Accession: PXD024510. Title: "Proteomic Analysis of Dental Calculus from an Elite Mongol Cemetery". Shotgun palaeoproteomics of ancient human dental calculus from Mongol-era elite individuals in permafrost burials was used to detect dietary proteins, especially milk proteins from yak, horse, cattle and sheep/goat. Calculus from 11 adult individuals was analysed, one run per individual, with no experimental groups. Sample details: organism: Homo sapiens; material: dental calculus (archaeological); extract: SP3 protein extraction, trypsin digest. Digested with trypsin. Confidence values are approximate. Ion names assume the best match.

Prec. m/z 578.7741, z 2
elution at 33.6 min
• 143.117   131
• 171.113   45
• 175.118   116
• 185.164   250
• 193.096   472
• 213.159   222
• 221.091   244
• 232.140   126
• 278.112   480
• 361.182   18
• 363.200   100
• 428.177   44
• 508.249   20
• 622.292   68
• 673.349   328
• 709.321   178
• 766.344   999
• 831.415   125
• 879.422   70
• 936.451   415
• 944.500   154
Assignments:
175.118,y1 +R
232.140,y2 +G
361.182,y3 +E
508.249,y4 +F
622.292,y5 +N
709.321,y6 +S
766.344,y7 +G
879.422,y8 +L
936.451,y9 +G
221.091,b2 +GY
278.112,b3 +G
193.096,a2
143.117,int GL-CO
171.113,int GL
Interpretation: GYGLGSNFEGR, very high
PTMs: none
Chemical formula: C50H73N15O17
Theoretical neutral mass: 1155.5309 Da
Precursor error: +2.4 ppm
Bond coverage: 9 of 10
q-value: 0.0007
Measured neutral mass: 1155.534 Da